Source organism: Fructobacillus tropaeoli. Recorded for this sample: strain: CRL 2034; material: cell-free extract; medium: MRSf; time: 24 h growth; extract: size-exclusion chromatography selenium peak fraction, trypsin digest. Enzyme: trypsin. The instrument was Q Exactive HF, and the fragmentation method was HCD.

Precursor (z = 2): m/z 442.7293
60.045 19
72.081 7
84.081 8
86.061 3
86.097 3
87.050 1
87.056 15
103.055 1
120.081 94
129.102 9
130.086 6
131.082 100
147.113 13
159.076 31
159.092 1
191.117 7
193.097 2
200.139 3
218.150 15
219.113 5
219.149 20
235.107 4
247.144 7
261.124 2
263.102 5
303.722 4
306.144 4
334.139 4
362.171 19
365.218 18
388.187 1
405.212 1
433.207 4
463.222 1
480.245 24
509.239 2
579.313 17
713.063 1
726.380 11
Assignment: SAFVDFAK - 0.99
Elemental formula: C42H61N9O12
Theoretical neutral mass: 883.4440 Da
Precursor error: +0.1 ppm
Share of listed intensity explained: 93%
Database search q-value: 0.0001
Species: Fructobacillus tropaeoli
Precursor neutral mass: 883.444 Da
Order taken from the database: S1-A2
Matched peaks: 147.113 -> y1, 218.150 -> y2, 365.218 -> y3, 480.245 -> y4, 579.313 -> y5, 726.380 -> y6, 159.076 -> b2, 306.144 -> b3, 405.212 -> b4, 129.102 -> y1-H2O, 130.086 -> y1-NH3, 200.139 -> y2-H2O, 463.222 -> y4-NH3, 60.045 -> a1, 131.082 -> a2, 191.117 -> internal AF-CO, 219.113 -> internal AF, 219.149 -> internal FV-CO, 235.107 -> internal DF-CO, 247.144 -> internal FV, 263.102 -> internal DF, 334.139 -> internal DFA, 362.171 -> internal FVD, 433.207 -> internal AFVD, 509.239 -> internal FVDF, 72.081 -> immonium V, 84.081 -> immonium K-NH3, 120.081 -> immonium F